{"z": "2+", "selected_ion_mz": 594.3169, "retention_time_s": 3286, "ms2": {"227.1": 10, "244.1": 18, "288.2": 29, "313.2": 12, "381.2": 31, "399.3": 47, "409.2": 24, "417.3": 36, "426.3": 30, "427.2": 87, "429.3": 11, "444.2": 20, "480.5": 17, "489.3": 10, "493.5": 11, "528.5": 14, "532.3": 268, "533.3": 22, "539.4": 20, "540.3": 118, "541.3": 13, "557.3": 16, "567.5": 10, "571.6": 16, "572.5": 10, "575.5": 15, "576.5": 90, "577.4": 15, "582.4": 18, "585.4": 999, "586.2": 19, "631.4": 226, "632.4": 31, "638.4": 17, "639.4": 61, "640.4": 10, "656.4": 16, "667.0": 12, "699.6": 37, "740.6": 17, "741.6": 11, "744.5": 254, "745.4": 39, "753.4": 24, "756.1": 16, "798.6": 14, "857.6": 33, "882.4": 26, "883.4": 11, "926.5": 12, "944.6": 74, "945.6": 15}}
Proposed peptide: QDSILVDELR (0.99)
Molecular formula: C50H86N14O19
Monoisotopic mass: 1186.6194 Da
Mass error: -0.1 ppm
Share of listed intensity explained: 81%
Cleavages seen: 7 of 9
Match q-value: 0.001
Neutral mass: 1186.619 Da
Order taken from the database: Q1-D2, L9-R10
Annotated peaks: y2 at 288.2; y3 at 417.3; y4 at 532.3; y5 at 631.4; y6 at 744.5; y7 at 857.6; y8 at 944.6; y3-H2O at 399.3; b4-H2O at 426.3; b4-NH3 at 427.2; b5-NH3 at 540.3; b6-NH3 at 639.4; b7-H2O at 753.4; b8-H2O at 882.4; prec-H2O++ at 585.4; y4 13C at 533.3; b5-NH3 13C at 541.3; y5 13C at 632.4; b6-NH3 13C at 640.4; y6 13C at 745.4; y8 13C at 945.6

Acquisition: The protease here was trypsin. MS2 spectra: CID, acquired on LTQ Orbitrap Velos. Low-resolution MS/MS; allow 0.5 m/z on fragment masses.